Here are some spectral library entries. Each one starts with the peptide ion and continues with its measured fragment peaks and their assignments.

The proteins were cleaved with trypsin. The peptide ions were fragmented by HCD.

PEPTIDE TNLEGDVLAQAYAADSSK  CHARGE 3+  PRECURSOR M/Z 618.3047
147.1125  10 [y1], 157.1333  3 [int. LA-CO], 159.0914  2, 171.0757  3, 173.1282  7, 175.1184  3, 183.0749  2, 185.1283  3 [int. LA], 185.1645  14 [int. VL-CO], 187.1074  2
191.1176  2, 199.0717  3 [b2-NH3], 200.1028  17 [int. AQ], 201.1228  9, 207.1125  10 [int. AY-CO], 213.1597  7 [int. VL], 215.1384  4 [int. LE-CO], 216.0979  28 [b2], 217.0814  4, 229.1176  2
234.1444  8 [y2], 235.1075  9 [int. AY], 235.1436  38, 243.0946  20, 243.1339  3 [int. LE], 261.1587  3, 263.1385  41, 271.1393  2 [int. AQA], 272.1241  3 [int. GDV], 284.1599  3
302.0981  3 [int. EGD], 303.1709  2 [y3-H2O], 306.1456  3 [int. AYA], 310.1777  2, 321.1762  18 [y3], 329.1825  10 [b3], 346.1420  6, 356.1345  3, 356.1788  100, 376.2230  3
401.1663  3 [int. EGDV], 413.2057  2, 415.1815  4 [int. LEGD], 417.1794  3, 419.1963  2, 421.7167  3, 436.2042  16 [y4], 441.1998  3 [b4-NH3], 457.2397  6, 458.2221  6 [b4]
461.7188  8 [y9-H2O(2+)], 488.2204  2, 489.2298  2 [y5-H2O], 495.2943  2, 507.2392  26 [y5], 514.2523  2, 529.2293  2, 555.2681  2, 560.2661  3 [y6-H2O], 578.2785  38 [y6]
595.2386  8, 600.3008  2, 602.2554  2, 612.2673  7 [b6-H2O], 613.2528  6 [b6-NH3], 630.2767  11 [b6], 652.3350  2, 667.3063  2, 677.3197  2, 685.3220  3
691.3860  7, 694.3083  8, 701.3475  3 [a7], 711.3316  10 [b7-H2O], 712.3128  18 [b7-NH3], 729.3387  25 [b7], 732.3557  2, 741.3383  54 [y7], 781.4001  3, 812.3771  47 [y8]
824.4299  3, 825.4060  8 [b8-NH3], 842.4276  9 [b8], 896.4546  3, 919.5088  6, 921.4837  3, 922.4310  3 [y9-H2O], 923.4111  18 [y9-NH3], 935.4892  9, 940.4374  15 [y9]
976.4684  3, 1011.4709  15 [y10], 1012.4883  10, 1018.5599  3, 1020.5637  3, 1034.5625  4, 1124.5482  3 [y11], 1192.6302  3, 1193.6555  3, 1492.0002  3
Est. probability: 99%

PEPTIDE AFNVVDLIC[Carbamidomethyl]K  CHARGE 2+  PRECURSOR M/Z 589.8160
141.1017  2, 147.1127  10 [y1], 157.2550  1, 169.0971  6, 169.1334  3, 186.1237  33 [int. NV-CO], 191.1177  100 [a2], 191.1352  3, 199.1805  2 [int. LI-CO], 201.1229  3 [int. DL-CO]
214.1186  20 [int. NV], 215.1029  3 [int. VD], 215.1378  2, 219.1125  48 [b2], 227.1759  2 [int. LI], 229.1177  3 [int. DL], 242.1491  1, 243.0947  2, 245.0922  3, 245.1649  2
262.1186  25 [int. FN], 266.5592  1, 272.1055  2, 273.1609  2, 274.1216  9 [int. IC[Carbamidomethyl]], 288.1348  2, 289.1328  12 [y2-H2O], 290.1159  8 [y2-NH3], 305.1617  3 [a3], 307.1429  99 [y2]
309.1403  2, 313.1872  6 [int. NVV], 314.1713  9 [int. VVD], 316.1307  1 [b3-NH3], 316.1671  3, 328.1869  22 [int. VDL], 333.1554  50 [b3], 342.2031  3 [int. DLI], 361.1862  7 [int. FNV], 384.2232  1
387.2045  8 [int. LIC[Carbamidomethyl]], 390.1646  9, 404.2289  10 [a4], 411.1859  2, 413.2766  3, 415.2350  3, 420.2274  26 [y3], 427.2547  7 [int. VVDL], 428.2150  12 [int. NVVD], 432.2245  9 [b4]
441.2696  3 [int. VDLI], 442.2273  4, 486.2689  7, 496.2764  2, 502.2375  2, 513.3018  2, 524.2755  3, 529.8221  2, 533.3115  30 [y4], 541.2947  12
648.3380  53 [y5], 650.3348  3, 747.4060  90 [y6], 755.8132  2, 757.3898  2, 771.3536  6, 846.4781  31 [y7], 848.4676  2, 856.4643  2, 943.4941  6 [y8-NH3]
960.5182  39 [y8], 967.4557  2, 971.4966  2, 1058.6416  3, 1094.4980  2, 1142.7941  2
Est. probability: 99%

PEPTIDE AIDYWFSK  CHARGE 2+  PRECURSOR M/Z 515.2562
143.1170  2, 145.0970  2, 147.1124  14 [y1], 157.0972  1, 157.1335  100 [a2], 157.1447  1, 158.0955  2, 159.0780  1, 159.0915  44 [imm W], 171.1128  1
171.1494  5, 173.1281  9, 175.1188  5, 176.1071  5, 177.1020  5, 183.1114  1, 183.1482  2, 185.1286  20 [b2], 187.0878  1, 187.1069  6
187.1437  2, 197.1288  2, 199.1053  1, 201.1225  7 [int. ID-CO], 203.1173  2, 207.1118  3 [int. FS-CO], 215.1383  3, 216.1341  6 [y2-H2O], 221.1280  68, 229.1176  9 [int. ID]
229.1535  11, 234.1269  1, 234.1452  18 [y2], 235.1073  5 [int. FS], 243.1341  6, 244.1644  2, 248.1609  1, 249.1226  8, 249.1627  2, 251.1015  11 [int. DY-CO]
253.0941  3, 260.1964  14, 274.9355  1, 279.0969  15 [int. DY], 283.1451  2, 289.1315  2, 298.1398  1, 300.1554  7 [b3], 306.1609  5 [int. WF-CO], 311.1382  1
334.1538  3 [int. WF], 350.1508  7 [int. YW], 358.1602  6, 371.2287  6, 381.2129  34 [y3], 387.2724  2, 389.2361  2, 392.1817  10 [int. IDY], 420.1568  3, 426.1620  2
447.1669  2, 457.1493  2, 465.1766  27 [int. DYW], 478.2169  1, 493.2253  2, 502.3252  8, 509.5686  2, 521.2278  10, 542.2124  2, 565.3514  2
567.2925  20 [y4], 575.3406  2, 586.1927  6, 600.8355  2, 612.2430  3 [int. DYWF], 617.3495  11, 658.4249  5, 668.8519  1, 669.3466  6, 677.3329  2
680.6879  2, 681.0289  6, 719.0328  2, 730.3544  18 [y5], 737.4626  2, 752.7172  2, 753.0559  2, 755.4796  9, 771.4804  2, 780.4116  35
787.3935  2, 799.4682  7, 828.3690  2, 845.3806  51 [y6], 845.5386  2, 927.4758  2, 929.5110  2, 958.4708  3 [y7]
Est. probability: 99%